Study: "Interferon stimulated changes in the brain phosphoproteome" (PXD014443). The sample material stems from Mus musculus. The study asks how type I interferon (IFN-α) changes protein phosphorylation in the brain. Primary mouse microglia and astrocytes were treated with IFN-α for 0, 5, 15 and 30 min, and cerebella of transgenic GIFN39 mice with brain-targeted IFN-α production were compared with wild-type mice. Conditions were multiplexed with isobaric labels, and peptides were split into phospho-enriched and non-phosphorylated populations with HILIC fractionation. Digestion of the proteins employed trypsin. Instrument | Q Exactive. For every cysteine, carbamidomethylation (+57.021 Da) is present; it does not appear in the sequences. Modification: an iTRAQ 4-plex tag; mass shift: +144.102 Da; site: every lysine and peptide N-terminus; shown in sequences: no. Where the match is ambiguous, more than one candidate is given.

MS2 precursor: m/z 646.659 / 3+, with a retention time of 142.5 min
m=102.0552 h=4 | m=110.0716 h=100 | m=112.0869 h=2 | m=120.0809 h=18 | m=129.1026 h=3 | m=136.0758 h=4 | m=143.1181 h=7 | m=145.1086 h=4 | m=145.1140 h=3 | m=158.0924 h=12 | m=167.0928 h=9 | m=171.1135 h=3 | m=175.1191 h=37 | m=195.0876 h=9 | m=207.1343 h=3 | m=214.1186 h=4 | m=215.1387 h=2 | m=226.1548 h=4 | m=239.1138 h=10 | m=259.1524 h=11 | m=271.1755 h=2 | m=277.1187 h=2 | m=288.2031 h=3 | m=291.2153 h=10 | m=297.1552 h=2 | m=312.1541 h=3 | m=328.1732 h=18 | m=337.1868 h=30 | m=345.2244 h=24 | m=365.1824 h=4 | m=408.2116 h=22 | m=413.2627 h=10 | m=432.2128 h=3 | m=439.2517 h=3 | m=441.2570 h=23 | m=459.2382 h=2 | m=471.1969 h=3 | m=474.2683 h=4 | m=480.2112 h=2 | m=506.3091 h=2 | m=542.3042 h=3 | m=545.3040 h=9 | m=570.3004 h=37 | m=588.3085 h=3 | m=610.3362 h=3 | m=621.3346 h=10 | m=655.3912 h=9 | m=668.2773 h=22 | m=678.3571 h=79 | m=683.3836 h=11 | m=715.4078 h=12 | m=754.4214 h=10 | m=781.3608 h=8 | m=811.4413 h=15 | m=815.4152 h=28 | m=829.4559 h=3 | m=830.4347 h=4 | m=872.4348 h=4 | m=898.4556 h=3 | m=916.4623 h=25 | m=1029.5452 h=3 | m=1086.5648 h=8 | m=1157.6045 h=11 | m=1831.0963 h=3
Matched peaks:
mz,ion
175.1191,y1
288.2031,y2
345.2244,y3
474.2683,y4
621.3346,y5
678.3571,y6
815.4152,y7
408.2116,y7^2
916.4623,y8
1029.5452,y9
1086.5648,y10
1157.6045,y11
259.1524,b1
668.2773,b4
781.3608,b5
158.0924,y1-NH3
271.1755,y2-NH3
898.4556,y8-H2O
328.1732,b2-H3PO4
441.2570,b3-H3PO4
570.3004,b4-H3PO4
683.3836,b5-H3PO4
754.4214,b6-H3PO4
811.4413,b7-H3PO4
610.3362,b11-H3PO4^2
143.1181,GL-CO internal
167.0928,HG-CO internal
171.1135,GL internal
195.0876,HG internal
215.1387,LT internal
239.1138,TH internal
277.1187,FE internal
471.1969,HGFE internal
102.0552,immonium E
110.0716,immonium H
112.0869,immonium R-NH3
120.0809,immonium F
145.1086,tag ion
Likeliest peptide: NS(+79.97)IEIAGLTHGFEGLR (99%)
Elemental formula: C79[13C]3H133N23[15N]O28P
Calculated monoisotopic mass: 1936.9530 Da
From protein: Tyrosine-protein phosphatase non-receptor type 21 (Ptpn21, Q62136)
Location: 636-651
Precursor neutral mass: 1936.955 Da
Residues whose order the peaks leave open: S2-E4